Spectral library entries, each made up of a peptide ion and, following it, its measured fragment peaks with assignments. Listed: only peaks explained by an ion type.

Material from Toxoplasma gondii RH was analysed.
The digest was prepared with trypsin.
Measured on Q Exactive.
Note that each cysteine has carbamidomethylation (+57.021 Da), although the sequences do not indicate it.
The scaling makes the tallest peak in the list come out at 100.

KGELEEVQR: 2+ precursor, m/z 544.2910
959.478   100 y8
535.777   43 parent-NH3^2
773.413   30 y6
660.330   28 y5
175.119   22 y1
902.455   17 y7
531.289   13 y4
402.244   11 y3
186.124   9 b2
535.287   9 parent-H2O^2
315.167   8 b3
102.055   7 immonium E
101.108   6 a1
298.141   6 b3-NH3
303.178   5 y2
187.072   5 int. GE
169.097   5 b2-NH3
297.156   5 b3-H2O
428.250   5 b4
159.076   4 int. GE-CO
400.257   4 a4
101.071   4 immonium Q
686.338   4 b6
ID confidence: very strong, 99%

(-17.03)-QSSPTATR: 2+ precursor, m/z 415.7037
273.156   100 y5^2
448.251   61 y4
347.203   49 y3
545.304   44 y5
276.166   35 y2
175.119   27 y1
171.113   14 int. PT-CO
307.666   12 y6-H2O^2
199.108   12 int. PT
264.150   10 y5-H2O^2
527.297   9 y5-H2O
171.076   7 a2
466.192   7 b5-H2O
185.092   7 int. SP
632.335   6 y6
181.097   5 int. PT-H2O
430.241   5 y4-H2O
ID confidence: very strong, 99%

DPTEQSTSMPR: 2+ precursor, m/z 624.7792
806.381   100 y7
678.324   80 y6
935.423   61 y8
185.092   43 a2
1036.470   39 y9
272.171   36 y2
213.087   35 b2
314.134   33 b3
296.124   32 b3-H2O
591.293   28 y5
425.167   26 b4-H2O
490.246   25 y4
175.119   19 y1
567.265   19 y10^2
443.179   17 b4
789.354   16 y7-NH3
509.736   15 y9-H2O^2
231.099   11 int. TE
403.213   11 y3
255.145   11 y2-NH3
571.234   9 b5
203.103   8 int. TE-CO
394.690   8 y7-H2O^2
615.775   8 parent-H2O^2
917.415   8 y8-H2O
199.108   8 int. PT
788.370   7 y7-H2O
ID confidence: very strong, 99%